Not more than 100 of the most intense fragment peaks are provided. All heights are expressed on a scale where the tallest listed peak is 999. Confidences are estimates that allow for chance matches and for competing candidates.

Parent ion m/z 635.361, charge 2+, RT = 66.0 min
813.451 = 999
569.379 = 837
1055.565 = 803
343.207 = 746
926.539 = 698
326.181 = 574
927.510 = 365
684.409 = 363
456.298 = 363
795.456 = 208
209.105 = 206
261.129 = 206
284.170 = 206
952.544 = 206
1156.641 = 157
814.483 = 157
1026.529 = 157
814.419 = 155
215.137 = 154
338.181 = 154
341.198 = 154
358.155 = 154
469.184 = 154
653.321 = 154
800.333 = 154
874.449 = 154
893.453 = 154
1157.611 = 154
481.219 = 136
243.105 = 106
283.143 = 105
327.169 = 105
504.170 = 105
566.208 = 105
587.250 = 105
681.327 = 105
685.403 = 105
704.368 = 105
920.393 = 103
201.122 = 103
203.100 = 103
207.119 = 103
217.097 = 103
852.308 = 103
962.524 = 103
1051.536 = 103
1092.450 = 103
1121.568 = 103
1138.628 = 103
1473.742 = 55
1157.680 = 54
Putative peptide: LTELEDLLPAR
Confidence: 0.90
Other candidates: none in contention
Chemical formula: C56H96N14O19
Bonds covered: 8 of 10
Order not shown by the fragments: P9-R11
Peak assignments: 343.207: y3 | 456.298: y4 | 569.379: y5 | 684.409: y6 | 813.451: y7 | 926.539: y8 | 1055.565: y9 | 1156.641: y10 | 215.137: b2 | 814.419: b7 | 927.510: b8 | 326.181: y3-NH3 | 1138.628: y10-H2O

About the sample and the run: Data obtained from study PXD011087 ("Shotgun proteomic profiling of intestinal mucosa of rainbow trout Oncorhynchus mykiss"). The sample material stems from Oncorhynchus mykiss. The sample: material: posterior intestinal mucosa; treatment: Yersinia ruckeri biotype 2 (A7959-11) bath exposure; time: 3 days post exposure; extract: FASP tryptic digest. The digesting enzyme was trypsin. Measured on TripleTOF 5600.